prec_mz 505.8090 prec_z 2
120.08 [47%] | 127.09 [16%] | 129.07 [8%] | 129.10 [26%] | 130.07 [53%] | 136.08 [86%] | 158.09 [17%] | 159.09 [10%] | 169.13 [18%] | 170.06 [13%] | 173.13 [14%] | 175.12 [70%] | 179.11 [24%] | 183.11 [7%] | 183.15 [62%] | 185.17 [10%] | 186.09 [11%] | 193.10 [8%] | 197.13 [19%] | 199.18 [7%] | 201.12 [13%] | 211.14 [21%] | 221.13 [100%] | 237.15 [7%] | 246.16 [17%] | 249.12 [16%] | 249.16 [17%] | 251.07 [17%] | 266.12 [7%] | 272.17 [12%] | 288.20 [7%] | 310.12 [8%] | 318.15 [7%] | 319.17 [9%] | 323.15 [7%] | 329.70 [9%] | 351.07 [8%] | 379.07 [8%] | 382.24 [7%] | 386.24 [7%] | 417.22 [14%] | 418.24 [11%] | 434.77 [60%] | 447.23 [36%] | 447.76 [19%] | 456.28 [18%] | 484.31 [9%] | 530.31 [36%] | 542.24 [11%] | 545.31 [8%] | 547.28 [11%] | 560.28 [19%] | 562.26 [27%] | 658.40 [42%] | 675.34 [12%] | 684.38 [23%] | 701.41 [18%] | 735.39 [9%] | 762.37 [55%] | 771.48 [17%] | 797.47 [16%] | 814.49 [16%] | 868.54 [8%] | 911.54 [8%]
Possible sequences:
* VPIK[+43.0058]LNQR, moderate
* [+43.0058]-VPIKLNQR, very low
Protein's organism: Salpingoeca rosetta
Neutral mass: 1009.603 Da
Fragment annotation (top candidate): 158.09 -> y1-NH3+, 169.13 -> a2+, 175.12 -> y1+, 197.13 -> b2+, 382.24 -> internal-PIK[+43.0058], 417.22 -> y3+, 447.76 -> y7-NH3++, 456.28 -> y7++, 530.31 -> y4+, 684.38 -> y5-NH3+, 701.41 -> y5+, 797.47 -> y6-NH3+, 814.49 -> y6+, 911.54 -> y7+

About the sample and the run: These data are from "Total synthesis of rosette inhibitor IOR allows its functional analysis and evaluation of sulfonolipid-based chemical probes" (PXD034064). The proteins were cleaved with trypsin.